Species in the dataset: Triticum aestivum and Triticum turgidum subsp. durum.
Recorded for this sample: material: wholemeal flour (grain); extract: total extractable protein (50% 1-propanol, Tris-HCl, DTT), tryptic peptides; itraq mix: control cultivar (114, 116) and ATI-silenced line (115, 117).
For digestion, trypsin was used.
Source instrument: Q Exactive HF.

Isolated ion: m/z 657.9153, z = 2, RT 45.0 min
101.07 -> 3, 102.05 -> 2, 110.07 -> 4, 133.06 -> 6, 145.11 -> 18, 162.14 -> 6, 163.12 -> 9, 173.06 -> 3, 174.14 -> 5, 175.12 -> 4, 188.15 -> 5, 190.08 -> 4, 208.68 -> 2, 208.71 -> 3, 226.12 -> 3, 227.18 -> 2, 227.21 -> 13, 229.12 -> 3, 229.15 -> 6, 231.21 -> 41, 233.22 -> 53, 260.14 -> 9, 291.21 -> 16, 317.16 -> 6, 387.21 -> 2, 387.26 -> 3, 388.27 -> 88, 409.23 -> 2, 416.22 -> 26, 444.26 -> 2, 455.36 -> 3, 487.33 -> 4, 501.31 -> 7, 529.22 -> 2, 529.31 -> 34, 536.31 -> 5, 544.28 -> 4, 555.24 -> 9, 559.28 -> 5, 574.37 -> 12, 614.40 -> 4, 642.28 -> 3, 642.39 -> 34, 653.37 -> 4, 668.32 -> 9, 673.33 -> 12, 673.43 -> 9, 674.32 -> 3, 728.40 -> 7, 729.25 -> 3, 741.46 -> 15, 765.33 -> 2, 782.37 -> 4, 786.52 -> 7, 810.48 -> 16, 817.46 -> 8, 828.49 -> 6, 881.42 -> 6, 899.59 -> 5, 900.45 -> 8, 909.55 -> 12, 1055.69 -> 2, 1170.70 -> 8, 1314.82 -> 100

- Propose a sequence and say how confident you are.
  {"(+144.10)-N(+0.98)GVLLVSVPK(+144.10)": "confident, 99%"}

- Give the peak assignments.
    291.21 y1
  388.27 y2
  487.33 y3
  574.37 y4
  673.43 y5
  786.52 y6
  1055.69 y9
  260.14 b1
  317.16 b2
  416.22 b3
  529.31 b4
  642.39 b5
  741.46 b6
  828.49 b7
  810.48 b7-H2O
  909.55 b8-H2O
  501.31 a4
  614.40 a5
  1314.82 precursor
  227.18 internal-LL
  145.11 cleaved tag

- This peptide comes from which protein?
  Small heat shock protein, chloroplastic (HSP21, Q00445, Triticum aestivum), residues 216 to 225 (not unique: other genes encoding it, 11).